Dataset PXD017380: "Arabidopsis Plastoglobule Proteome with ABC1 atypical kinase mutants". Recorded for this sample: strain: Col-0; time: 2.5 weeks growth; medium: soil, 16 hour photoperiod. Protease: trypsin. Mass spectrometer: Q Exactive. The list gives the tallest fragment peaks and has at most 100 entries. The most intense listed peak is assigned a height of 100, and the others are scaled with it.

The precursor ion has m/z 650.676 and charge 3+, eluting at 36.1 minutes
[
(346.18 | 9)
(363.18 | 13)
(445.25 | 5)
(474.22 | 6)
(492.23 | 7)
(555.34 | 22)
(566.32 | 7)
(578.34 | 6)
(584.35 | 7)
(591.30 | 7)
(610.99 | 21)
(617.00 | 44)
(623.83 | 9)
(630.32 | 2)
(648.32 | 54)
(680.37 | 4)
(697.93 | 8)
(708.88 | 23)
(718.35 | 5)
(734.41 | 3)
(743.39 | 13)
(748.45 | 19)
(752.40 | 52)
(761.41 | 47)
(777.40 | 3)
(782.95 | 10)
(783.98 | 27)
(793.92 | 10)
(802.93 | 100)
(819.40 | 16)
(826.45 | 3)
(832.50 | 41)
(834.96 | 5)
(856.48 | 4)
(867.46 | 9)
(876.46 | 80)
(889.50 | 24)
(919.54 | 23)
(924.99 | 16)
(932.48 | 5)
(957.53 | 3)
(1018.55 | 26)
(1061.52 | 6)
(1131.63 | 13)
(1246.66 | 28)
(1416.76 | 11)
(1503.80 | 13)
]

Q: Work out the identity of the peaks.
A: y4 492.23; y5 +V 591.30; y6 +G 648.32; y7 +I 761.41; y8 +K 889.50; y8++ 445.25; y9 +E 1018.55; y10 +L 1131.63; y10++ 566.32; y11 +D 1246.66; y11++ 623.83; y13 +GL 1416.76; y13++ 708.88; y14 +S 1503.80; y14++ 752.40; y15++ +T 802.93; y16++ +F 876.46; y17++ +P 924.99; y17+++ 617.00; b8 819.40; b9 +L 932.48; b10 +E 1061.52; b13++ +KIG 680.37; y4-H2O 474.22; y6-H2O 630.32; y7-H2O 743.39; y15-H2O++ 793.92; y16-H2O++ 867.46

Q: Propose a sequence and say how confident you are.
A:
  TPFTSGLDLEKIGVETDK (0.99)